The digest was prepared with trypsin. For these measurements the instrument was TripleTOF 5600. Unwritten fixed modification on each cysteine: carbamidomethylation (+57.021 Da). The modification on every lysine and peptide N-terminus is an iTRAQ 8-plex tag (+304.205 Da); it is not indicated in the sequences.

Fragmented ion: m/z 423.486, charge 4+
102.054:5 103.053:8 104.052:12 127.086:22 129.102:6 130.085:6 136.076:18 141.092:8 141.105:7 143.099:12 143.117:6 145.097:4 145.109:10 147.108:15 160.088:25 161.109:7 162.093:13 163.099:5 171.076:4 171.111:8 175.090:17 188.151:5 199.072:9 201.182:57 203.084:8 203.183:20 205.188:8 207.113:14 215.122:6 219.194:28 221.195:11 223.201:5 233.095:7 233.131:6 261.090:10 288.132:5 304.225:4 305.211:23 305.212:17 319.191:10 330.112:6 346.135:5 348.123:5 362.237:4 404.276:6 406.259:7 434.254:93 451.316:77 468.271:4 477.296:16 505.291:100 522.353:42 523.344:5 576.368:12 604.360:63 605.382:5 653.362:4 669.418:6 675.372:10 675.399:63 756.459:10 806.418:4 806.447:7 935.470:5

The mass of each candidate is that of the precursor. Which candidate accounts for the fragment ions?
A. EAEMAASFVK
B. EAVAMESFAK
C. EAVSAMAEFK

B, peptide EAVAMESFAK. The number of matched b and y ions is 3 for A, 10 for B and 4 for C.

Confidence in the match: near certain, 99%
Peak labels:
102.054	imm(E)
104.052	imm(M)
143.117	int(AV-CO)
171.111	int(AV)
175.090	int(AM-CO)
203.084	int(AM)
233.095	int(ME-CO)
261.090	int(ME)
305.212	whole tag
330.112	int(MES-H2O)
348.123	int(MES)
406.259	a1
434.254	b1
451.316	y1
477.296	a2
505.291	b2
522.353	y2
576.368	a3
604.360	b3
669.418	y3
675.399	b4
756.459	y4
806.447	b5
935.470	b6